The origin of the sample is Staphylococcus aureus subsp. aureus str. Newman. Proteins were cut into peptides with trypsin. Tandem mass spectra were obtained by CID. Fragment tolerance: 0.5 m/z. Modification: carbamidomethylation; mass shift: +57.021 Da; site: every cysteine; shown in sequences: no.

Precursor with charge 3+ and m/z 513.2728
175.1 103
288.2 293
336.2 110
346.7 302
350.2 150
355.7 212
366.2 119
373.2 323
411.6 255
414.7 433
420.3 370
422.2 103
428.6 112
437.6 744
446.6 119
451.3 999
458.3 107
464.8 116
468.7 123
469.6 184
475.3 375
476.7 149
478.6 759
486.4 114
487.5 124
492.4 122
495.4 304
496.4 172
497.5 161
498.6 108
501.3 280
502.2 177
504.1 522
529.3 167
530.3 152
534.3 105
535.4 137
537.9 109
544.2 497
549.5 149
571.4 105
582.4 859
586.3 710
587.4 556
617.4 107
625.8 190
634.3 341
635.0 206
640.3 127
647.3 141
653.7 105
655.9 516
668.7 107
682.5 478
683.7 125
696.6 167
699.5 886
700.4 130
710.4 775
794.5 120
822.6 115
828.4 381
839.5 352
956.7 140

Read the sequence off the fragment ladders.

At charge 3+, a precursor m/z of 513.2728 gives a neutral mass of 1536.797 Da.

Here is the y series, read from the C-terminus and starting from water plus a proton (19.018):
y1 175.1: +156.1 = R
y2 288.2: +113.1 = L/I
y3 451.3: +163.1 = Y
y4 582.4: +131.1 = M
y5 710.4: +128.0 = K/Q
y6 839.5: +129.1 = E
Remainder from the last y ion to MH+: 698.3 = residues not identified by this step

b ladder (N-terminus first), start = proton (1.007):
b ion 458.3: +457.3 = residues not identified by this step
b ion 529.3: +71.0 = A
b ion 586.3: +57.0 = G
b ion 699.5: +113.2 = L/I
b ion 828.4: +128.9 = E
b ion 956.7: +128.3 = K/Q

From these steps alone: {457.3}AGLE(K/Q)MYLR. L is written for L/I.

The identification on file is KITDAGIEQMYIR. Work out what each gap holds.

The gap of 457.3 is KITD, calculated 457.254.
Its calculated mass is 1536.797 Da, and the precursor gives 1536.797.

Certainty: almost certain, 99%
Matched peaks: 451.3: y3 | 699.5: b7 | 582.4: y4 | 710.4: y5 | 478.6: b9 2+ | 586.3: b6 | 544.2: b10 2+ | 682.5: b12 2+ | 414.7: b8 2+ | 828.4: b8 | 420.3: y6 2+ | 839.5: y6 | 288.2: y2 | 355.7: y5 2+ | 625.8: b11 2+ | 529.3: b5 | 350.2: b7 2+ | 476.7: y7 2+ | 956.7: b9 | 535.4: b10-H2O 2+ | 700.4: b7 13C | 458.3: b4 | 175.1: y1